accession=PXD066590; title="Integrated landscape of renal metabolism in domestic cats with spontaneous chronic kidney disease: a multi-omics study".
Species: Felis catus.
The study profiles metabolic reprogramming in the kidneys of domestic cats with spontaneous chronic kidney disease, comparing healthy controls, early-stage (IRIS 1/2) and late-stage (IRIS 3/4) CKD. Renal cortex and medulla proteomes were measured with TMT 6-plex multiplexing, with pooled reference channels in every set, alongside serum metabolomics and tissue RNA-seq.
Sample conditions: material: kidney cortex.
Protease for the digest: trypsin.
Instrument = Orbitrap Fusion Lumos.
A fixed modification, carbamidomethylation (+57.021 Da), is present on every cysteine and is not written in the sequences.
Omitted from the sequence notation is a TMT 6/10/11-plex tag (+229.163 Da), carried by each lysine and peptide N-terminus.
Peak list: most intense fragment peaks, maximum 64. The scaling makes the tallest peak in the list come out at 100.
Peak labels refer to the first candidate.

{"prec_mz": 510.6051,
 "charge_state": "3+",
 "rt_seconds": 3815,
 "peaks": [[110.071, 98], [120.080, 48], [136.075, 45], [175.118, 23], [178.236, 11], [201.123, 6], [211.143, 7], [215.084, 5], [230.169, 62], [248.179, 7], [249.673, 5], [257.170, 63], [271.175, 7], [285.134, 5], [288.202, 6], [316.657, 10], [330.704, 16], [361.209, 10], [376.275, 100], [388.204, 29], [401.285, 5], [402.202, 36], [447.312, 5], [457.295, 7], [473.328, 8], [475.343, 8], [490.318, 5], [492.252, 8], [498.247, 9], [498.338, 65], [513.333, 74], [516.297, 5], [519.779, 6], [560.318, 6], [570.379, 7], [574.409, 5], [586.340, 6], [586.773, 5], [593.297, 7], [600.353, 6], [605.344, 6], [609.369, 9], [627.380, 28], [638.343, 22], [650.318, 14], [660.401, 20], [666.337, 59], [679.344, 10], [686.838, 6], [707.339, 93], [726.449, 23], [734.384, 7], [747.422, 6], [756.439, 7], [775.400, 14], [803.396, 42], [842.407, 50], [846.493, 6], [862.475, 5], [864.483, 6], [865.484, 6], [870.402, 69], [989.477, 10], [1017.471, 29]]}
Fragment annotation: 376.275 is y1 +K, 513.333 is y2 +H, 257.170 is y2++, 660.401 is y3 +F, 330.704 is y3++, 519.779 is y7++, 361.209 is b1 +M, 492.252 is b2 +M, 593.297 is b3 +T, 650.318 is b4 +G, 707.339 is b5 +G, 870.402 is b6 +Y, 1017.471 is b7 +F, 679.344 is a5, 842.407 is a6, 989.477 is a7, 285.134 is FH internal, 110.071 is immonium H, 120.080 is immonium F, 136.075 is immonium Y, 230.169 is whole tag
Rank 1: MMTGGYFHK
Estimated confidence: 99%
Modified residues: only the fixed ones
Chemical formula: C64[13C]8H110N14[15N]2O16S2
Theoretical neutral mass: 1528.7936 Da
Backbone bonds with an ion: 8 of 8
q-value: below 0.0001
Protein: 4-aminobutyrate aminotransferase, mitochondrial (ABAT, A0ABI7WPM3)
Location: 359-367
Protein's organism: Felis catus
Residues whose order the peaks leave open: none